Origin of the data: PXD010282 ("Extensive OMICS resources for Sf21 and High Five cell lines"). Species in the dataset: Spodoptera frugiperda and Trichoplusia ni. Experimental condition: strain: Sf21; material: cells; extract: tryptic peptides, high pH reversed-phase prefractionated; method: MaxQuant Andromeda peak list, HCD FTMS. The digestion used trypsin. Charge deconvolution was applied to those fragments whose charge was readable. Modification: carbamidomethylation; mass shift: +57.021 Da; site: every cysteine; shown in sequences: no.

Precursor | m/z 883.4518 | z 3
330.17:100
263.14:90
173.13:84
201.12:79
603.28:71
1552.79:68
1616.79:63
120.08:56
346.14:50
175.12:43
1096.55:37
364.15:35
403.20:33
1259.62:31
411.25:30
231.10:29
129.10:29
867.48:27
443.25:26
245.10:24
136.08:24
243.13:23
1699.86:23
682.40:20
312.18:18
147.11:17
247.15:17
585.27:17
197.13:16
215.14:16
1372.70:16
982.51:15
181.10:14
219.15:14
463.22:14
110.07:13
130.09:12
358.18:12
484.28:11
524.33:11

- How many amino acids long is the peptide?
  Number of residues: 23.

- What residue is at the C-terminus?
  R, that is, arginine.

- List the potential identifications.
  SLELLTEVFPM[Oxidation]LYNDNASAIVHR, probability 0.99

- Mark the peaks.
  330.17 = b3 | 173.13 = a2 | 201.12 = b2 | 1552.79 = b13 | 1616.79 = y14 | 120.08 = Imm-F | 175.12 = y1 | 1096.55 = y10 | 1259.62 = y11 | 411.25 = y3 | 231.10 = internal TE | 867.48 = y8 | 443.25 = b4 | 245.10 = internal PM[Oxidation] | 136.08 = Imm-Y | 243.13 = internal LE | 1699.86 = y15-CH4SO | 682.40 = y6 | 247.15 = internal VF | 197.13 = internal LT-H2O | 215.14 = internal LT | 1372.70 = y12 | 982.51 = y9 | 219.15 = internal VF-CO | 110.07 = Imm-H | 358.18 = internal PM[Oxidation]L | 524.33 = y4